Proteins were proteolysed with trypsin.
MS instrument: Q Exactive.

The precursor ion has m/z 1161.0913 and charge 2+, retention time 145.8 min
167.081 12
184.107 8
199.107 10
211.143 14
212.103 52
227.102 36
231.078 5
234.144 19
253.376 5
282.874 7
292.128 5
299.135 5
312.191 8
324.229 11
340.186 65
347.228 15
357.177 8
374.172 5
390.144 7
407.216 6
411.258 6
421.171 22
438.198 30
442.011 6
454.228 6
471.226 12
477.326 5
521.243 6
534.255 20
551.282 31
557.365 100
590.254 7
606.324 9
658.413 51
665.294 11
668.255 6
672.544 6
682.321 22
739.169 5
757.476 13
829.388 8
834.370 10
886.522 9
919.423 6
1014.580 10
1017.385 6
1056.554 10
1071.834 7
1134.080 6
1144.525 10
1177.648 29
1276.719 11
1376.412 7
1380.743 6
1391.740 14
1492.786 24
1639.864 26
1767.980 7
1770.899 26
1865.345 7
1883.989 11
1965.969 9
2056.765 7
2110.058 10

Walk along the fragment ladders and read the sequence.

The precursor ion (m/z 1161.0913, charge 2+) has a neutral mass of 2320.168 Da.

y ladder as read from the C-terminus, with water plus a proton (19.018) as the base:
y2 234.144: +215.126 = tentatively K + S, order unknown
y3 347.228: +113.084 = L/I
y5 557.365: +210.137 = tentatively L/I + P, order unknown
y6 658.413: +101.048 = T
y7 757.476: +99.063 = V
y8 886.522: +129.046 = E
y9 1014.580: +128.058 = Q
y10 1177.648: +163.068 = Y
y11 1276.719: +99.071 = V
y12 1391.740: +115.021 = D
y13 1492.786: +101.046 = T
y14 1639.864: +147.078 = F
y15 1770.899: +131.035 = M
y16 1883.989: +113.090 = L/I
Taking the last y ion from MH+ leaves 437.19 = a gap (residues unknown)

b ions: N-terminus first, starting mass one proton (1.007):
b2 212.103: +211.096 = tentatively N + P, order unknown
b4 438.198: +226.095 = tentatively E + P, order unknown
b5 551.282: +113.084 = L/I
b6 682.321: +131.039 = M
b7 829.388: +147.067 = F
b ion 1144.525: +315.137 = tentatively E + W, order unknown

Putting the steps together: <gap 211.096><gap 226.095>LMFTDVYQEVT<gap 210.137>L<gap 215.126>. This is not a full sequence. Read L as L or I.

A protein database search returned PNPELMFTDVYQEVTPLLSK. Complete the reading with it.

Gap 211.096 -> PN (211.096)
Gap 226.095 -> PE (226.095)
Gap 210.137 -> PL (210.137)
Gap 215.126 -> SK (215.127)
Its calculated mass is 2320.166 Da, and the precursor gives 2320.168.

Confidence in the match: highly likely, 95%
Ion assignments: a2+ 184.107 | TP internal 199.107 | PL internal 211.143 | b2+ 212.103 | PE internal 227.102 | y2+ 234.144 | b3-NH3+ 292.128 | TPL internal 312.191 | PLL internal 324.229 | PEL internal 340.186 | y3+ 347.228 | QEV internal 357.177 | ELM internal 374.172 | VTPL internal 411.258 | b4-NH3+ 421.171 | b4+ 438.198 | NPEL internal 454.228 | PELM internal 471.226 | ELMF internal 521.243 | b5-NH3+ 534.255 | b5+ 551.282 | y5+ 557.365 | y6+ 658.413 | b6-NH3+ 665.294 | b6+ 682.321 | y7+ 757.476 | b7+ 829.388 | y8+ 886.522 | y9+ 1014.580 | b10+ 1144.525 | y10+ 1177.648 | y11+ 1276.719 | y12+ 1391.740 | y13+ 1492.786 | y14+ 1639.864 | y15+ 1770.899 | y16+ 1883.989 | y18+ 2110.058